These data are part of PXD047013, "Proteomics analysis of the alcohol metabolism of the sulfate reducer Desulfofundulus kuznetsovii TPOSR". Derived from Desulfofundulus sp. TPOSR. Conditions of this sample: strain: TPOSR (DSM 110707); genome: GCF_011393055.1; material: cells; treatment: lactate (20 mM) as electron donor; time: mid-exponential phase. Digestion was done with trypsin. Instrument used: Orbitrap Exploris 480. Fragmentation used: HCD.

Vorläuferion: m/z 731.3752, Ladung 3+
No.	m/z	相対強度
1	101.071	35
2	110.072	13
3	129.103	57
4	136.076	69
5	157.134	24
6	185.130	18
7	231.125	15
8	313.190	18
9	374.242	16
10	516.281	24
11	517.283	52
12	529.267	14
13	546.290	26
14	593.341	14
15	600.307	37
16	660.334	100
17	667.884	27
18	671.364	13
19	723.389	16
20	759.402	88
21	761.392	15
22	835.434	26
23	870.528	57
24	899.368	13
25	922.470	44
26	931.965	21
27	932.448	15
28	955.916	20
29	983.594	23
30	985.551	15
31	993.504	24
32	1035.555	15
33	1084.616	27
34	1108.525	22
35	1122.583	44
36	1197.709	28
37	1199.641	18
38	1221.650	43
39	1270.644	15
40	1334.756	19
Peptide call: LAQQMVKDGLDAYVNGDVQK
Probability: 99%
Mods: none
Calculated mass: 2191.0943 Da
Mass error: +4.3 ppm
Bond coverage: 10 of 19
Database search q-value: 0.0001
Source protein: Phosphate-specific transport system accessory protein PhoU (SAMN02745219_00663, A0A1M6CFH1)
Location: 128-147
Neutral mass: 2191.104 Da
Residues whose order the peaks leave open: L1-A2, Q4-V6, K7-L10, G16-D17, V18-K20
Peaks accounted for: 374.242 y3+, 546.290 y5+, 660.334 y6+, 759.402 y7+, 922.470 y8+, 993.504 y9+, 1108.525 y10+, 761.392 y14++, 185.130 b2+, 313.190 b3+, 671.364 b6+, 600.307 b11++, 1270.644 b12+, 129.103 y1-H2O+, 529.267 y5-NH3+, 931.965 y17-NH3++, 157.134 a2+, 101.071 immonium Q, 136.076 immonium Y
Looks chimeric with: KHLVDPFPLLQR/2 at m/z 731.93, with 593.341 b5+, 870.528 y7+, 985.551 y8+, 1084.616 y9+, 1197.709 y10+, 1334.756 y11+